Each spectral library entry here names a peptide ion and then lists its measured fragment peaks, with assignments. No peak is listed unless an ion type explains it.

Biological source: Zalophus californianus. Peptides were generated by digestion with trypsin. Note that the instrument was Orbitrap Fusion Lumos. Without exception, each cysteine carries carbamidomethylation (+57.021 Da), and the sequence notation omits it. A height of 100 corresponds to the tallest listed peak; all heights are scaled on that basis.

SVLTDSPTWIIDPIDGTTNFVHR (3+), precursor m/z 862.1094
[1597.83,13] y14
[1484.75,30] y13
[1371.67,40] y12
[1354.65,5] y12-NH3
[1256.64,100] y11
[1239.62,7] y11-NH3
[1238.63,4] y11-H2O
[1159.59,8] y10
[1046.51,36] y9
[991.52,4] y17²⁺
[969.47,4] b9-H2O
[931.48,43] y8
[874.46,5] y7
[773.40,10] y6
[726.38,9] PTWIID internal
[686.34,3] y12²⁺
[672.36,6] y5
[628.83,14] y11²⁺
[611.35,4] PTWII internal
[558.32,5] y4
[498.27,13] PTWI internal
[472.22,5] SPTW internal
[411.25,5] y3
[401.24,4] b4
[385.19,12] PTW internal
[367.18,9] PTW-H2O internal
[330.17,4] LTD internal
[326.17,7] IDP internal
[312.18,6] y2
[304.12,4] TDS internal
[300.19,7] b3
[288.14,5] TW internal
[215.14,8] LT internal
[199.11,5] PT internal
[187.14,4] LT-CO internal
[187.11,33] b2
[175.12,9] y1
[159.11,50] a2
[159.09,8] W immonium
Match probability: 99%